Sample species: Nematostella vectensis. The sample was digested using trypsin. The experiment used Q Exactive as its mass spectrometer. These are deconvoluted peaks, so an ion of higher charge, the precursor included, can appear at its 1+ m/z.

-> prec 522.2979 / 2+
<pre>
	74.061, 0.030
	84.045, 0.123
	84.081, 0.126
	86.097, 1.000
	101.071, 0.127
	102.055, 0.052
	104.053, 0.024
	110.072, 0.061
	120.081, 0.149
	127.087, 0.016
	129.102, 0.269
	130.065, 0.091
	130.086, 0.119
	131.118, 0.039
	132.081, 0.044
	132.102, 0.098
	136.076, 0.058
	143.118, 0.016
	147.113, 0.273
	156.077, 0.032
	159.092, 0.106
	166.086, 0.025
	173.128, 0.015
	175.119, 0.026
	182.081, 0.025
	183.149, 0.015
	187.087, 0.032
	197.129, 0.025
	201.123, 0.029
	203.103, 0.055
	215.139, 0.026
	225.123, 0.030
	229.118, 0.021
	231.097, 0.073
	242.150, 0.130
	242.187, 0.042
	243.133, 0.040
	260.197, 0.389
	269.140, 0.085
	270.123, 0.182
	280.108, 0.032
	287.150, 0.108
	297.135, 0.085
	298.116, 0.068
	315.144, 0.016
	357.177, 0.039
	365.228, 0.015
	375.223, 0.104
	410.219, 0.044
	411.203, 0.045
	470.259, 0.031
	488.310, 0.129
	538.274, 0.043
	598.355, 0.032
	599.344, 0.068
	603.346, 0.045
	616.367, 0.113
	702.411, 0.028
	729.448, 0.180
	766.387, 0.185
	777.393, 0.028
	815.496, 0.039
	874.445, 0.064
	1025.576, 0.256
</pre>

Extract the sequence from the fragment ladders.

The precursor sits at m/z 522.2979 with charge 2+, so the neutral mass is 1042.581 Da.

From the C-terminus, the y series, with water plus one proton (19.018) as its origin:
y1 147.113: +128.095 = K
y2 260.197: +113.084 = L/I
y3 375.223: +115.026 = D
y4 488.310: +113.087 = L/I
y5 616.367: +128.057 = Q
y6 729.448: +113.081 = L/I
From the last y ion up to MH+: 314.14 = a gap that may be Q + W (this step gives no order)

That gives [314.14 Da]LQLDLK; these steps do not settle the rest. Mass does not tell L from I, so L stands for either.

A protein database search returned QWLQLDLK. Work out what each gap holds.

- QW: calculated 314.138, observed 314.14
The whole peptide comes to 1042.581 Da, against 1042.581 measured.

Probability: 99%
Marked peaks: 147.113 is y1; 260.197 is y2; 375.223 is y3; 488.310 is y4; 616.367 is y5; 729.448 is y6; 365.228 is y6++; 315.144 is b2; 129.102 is y1-H2O; 130.086 is y1-NH3; 242.187 is y2-H2O; 598.355 is y5-H2O; 599.344 is y5-NH3; 297.135 is b2-H2O; 298.116 is b2-NH3; 410.219 is b3-H2O; 411.203 is b3-NH3; 538.274 is b4-H2O; 766.387 is b6-H2O; 101.071 is a1; 287.150 is a2; 201.123 is internal LD-CO; 229.118 is internal LD; 242.150 is internal LQ; 357.177 is internal QLD; 470.259 is internal LQLD; 84.045 is immonium Q-NH3; 84.081 is immonium K-NH3; 86.097 is immonium L/I; 159.092 is immonium W